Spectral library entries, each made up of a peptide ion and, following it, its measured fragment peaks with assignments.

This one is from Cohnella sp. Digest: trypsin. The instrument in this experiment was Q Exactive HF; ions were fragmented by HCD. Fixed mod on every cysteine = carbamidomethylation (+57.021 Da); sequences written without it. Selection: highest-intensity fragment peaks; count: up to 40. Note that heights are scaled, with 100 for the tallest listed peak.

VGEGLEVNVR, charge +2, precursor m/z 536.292
972.512 ... 84 [y9]
958.484 ... 28
915.492 ... 29 [y8]
846.449 ... 47
845.451 ... 18
829.443 ... 75
786.452 ... 97 [y7]
729.432 ... 22 [y6]
722.919 ... 53
714.424 ... 24
649.385 ... 75
616.343 ... 91 [y5]
613.368 ... 54
584.864 ... 26
527.295 ... 28 [prec-H2O++]
518.291 ... 18
517.781 ... 29
487.300 ... 48 [y4]
472.292 ... 17
411.728 ... 18
388.232 ... 26 [y3]
283.145 ... 36
257.165 ... 18
244.092 ... 26 [internal GEG]
243.134 ... 44
225.124 ... 37
215.139 ... 53
197.129 ... 33
187.071 ... 29
178.054 ... 31
175.119 ... 88 [y1]
169.134 ... 29
157.098 ... 53 [b2]
147.113 ... 22
136.076 ... 100
130.087 ... 19
129.103 ... 56 [a2]
120.081 ... 41
110.072 ... 27
102.056 ... 51 [Imm-E]
Posterior probability: 0.99

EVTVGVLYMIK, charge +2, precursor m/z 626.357
1023.593 ... 9 [y9]
922.544 ... 6 [y8]
845.487 ... 5
842.855 ... 8
837.366 ... 39
828.853 ... 100
823.476 ... 24 [y7]
820.341 ... 19
806.870 ... 19
802.850 ... 10
794.342 ... 33
792.860 ... 18
785.837 ... 9
785.351 ... 9
780.345 ... 12
771.348 ... 17
758.350 ... 9
757.339 ... 8
745.835 ... 12
737.319 ... 14
735.829 ... 9
667.385 ... 7 [y5]
664.302 ... 9
655.789 ... 16
606.253 ... 8
554.302 ... 6 [y4]
549.232 ... 5
540.719 ... 7
312.156 ... 12 [b3-H2O]
303.511 ... 6
229.119 ... 9 [b2]
223.181 ... 6
201.124 ... 30 [a2]
183.114 ... 7
173.129 ... 15
169.098 ... 27
147.113 ... 6 [y1]
136.076 ... 11 [Imm-Y]
133.061 ... 17
120.081 ... 11
Posterior probability: 0.99

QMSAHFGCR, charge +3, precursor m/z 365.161
647.299 ... 19
631.323 ... 30
616.347 ... 13
597.290 ... 23
560.287 ... 29
559.285 ... 10
545.303 ... 11
539.239 ... 50 [y4]
532.274 ... 10
500.259 ... 25
496.766 ... 16
482.756 ... 12
468.247 ... 22
460.251 ... 9
417.688 ... 18 [y7++]
408.236 ... 12
403.232 ... 26
400.166 ... 16 [b4-H2O]
392.171 ... 36 [y3]
388.202 ... 12
359.158 ... 16 [prec-H2O+++]
338.654 ... 44 [y5++]
333.514 ... 100
332.689 ... 10
323.682 ... 19
308.171 ... 11
290.146 ... 93
197.128 ... 14
175.119 ... 64 [y1]
169.098 ... 12
167.082 ... 55
147.113 ... 12
141.103 ... 19
136.076 ... 13
130.087 ... 11
129.103 ... 62
120.081 ... 39 [Imm-F]
110.072 ... 68 [Imm-H]
102.055 ... 12
101.072 ... 10 [a1]
Posterior probability: 0.99

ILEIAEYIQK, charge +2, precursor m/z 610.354
1106.611 ... 13 [y9]
993.524 ... 57 [y8]
975.515 ... 20 [y8-H2O]
903.458 ... 12
864.483 ... 30 [y7]
789.416 ... 7
751.399 ... 39 [y6]
719.364 ... 8
680.362 ... 12 [y5]
606.282 ... 8
587.318 ... 6
551.323 ... 15 [y4]
529.790 ... 7
477.238 ... 8 [internal IAEY]
448.256 ... 7
388.257 ... 9 [y3]
356.218 ... 27 [b3]
303.531 ... 12
303.179 ... 10
283.143 ... 12
275.172 ... 13 [y2]
258.147 ... 9 [y2-NH3]
257.163 ... 9 [y2-H2O]
243.134 ... 18 [internal LE]
233.166 ... 6
227.176 ... 57 [b2]
217.137 ... 13
215.139 ... 16 [internal LE-CO]
199.181 ... 100 [a2]
187.144 ... 6
185.166 ... 6
175.119 ... 15
157.061 ... 8
147.113 ... 17 [y1]
136.076 ... 31 [Imm-Y]
130.087 ... 9 [y1-NH3]
129.103 ... 24 [y1-H2O]
120.081 ... 35
110.072 ... 10
102.056 ... 12 [Imm-E]
Posterior probability: 0.99

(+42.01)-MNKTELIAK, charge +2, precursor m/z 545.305
952.495 ... 8
878.436 ... 26
846.445 ... 35
830.362 ... 9
802.507 ... 19 [y7]
789.426 ... 100
759.405 ... 14
715.373 ... 9
692.373 ... 11
674.409 ... 26 [y6]
616.303 ... 12
536.299 ... 34 [prec-H2O++]
527.786 ... 18
517.774 ... 8
395.217 ... 19
380.213 ... 10
301.130 ... 60
289.964 ... 8
273.135 ... 61
270.090 ... 12 [b2-H2O]
262.152 ... 16
242.096 ... 11
225.124 ... 24
220.927 ... 11
218.150 ... 22 [y2]
213.160 ... 8
207.114 ... 8
197.129 ... 17
185.165 ... 17
175.119 ... 16
169.134 ... 15
147.113 ... 26 [y1]
146.064 ... 10 [a1]
136.076 ... 16
130.087 ... 11 [y1-NH3]
129.103 ... 29 [y1-H2O]
128.107 ... 14
120.081 ... 10
110.072 ... 29
104.053 ... 12 [Imm-M]
Posterior probability: 0.99

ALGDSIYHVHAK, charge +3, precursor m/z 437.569
754.399 ... 29 [y6]
591.338 ... 21 [y5]
586.309 ... 31
563.786 ... 40 [y10++]
555.282 ... 11
517.307 ... 11
477.762 ... 13 [y8++]
454.280 ... 11 [y4]
428.229 ... 21
420.125 ... 12
355.209 ... 16 [y3]
355.161 ... 10
303.506 ... 17
260.090 ... 15 [internal GDS]
244.093 ... 11
243.993 ... 36
241.998 ... 28
225.982 ... 11
218.150 ... 12 [y2]
216.452 ... 14
210.026 ... 27
200.139 ... 17 [y2-H2O]
185.129 ... 23 [b2]
178.054 ... 30
175.119 ... 39
173.129 ... 15
171.113 ... 14 [internal LG]
160.043 ... 13
157.134 ... 100 [a2]
147.113 ... 28 [y1]
143.118 ... 19 [internal LG-CO]
141.103 ... 11
136.076 ... 22 [Imm-Y]
134.994 ... 11
130.087 ... 17 [y1-NH3]
129.103 ... 40 [y1-H2O]
128.108 ... 14
114.092 ... 16
110.072 ... 21 [Imm-H]
102.056 ... 14
Posterior probability: 0.99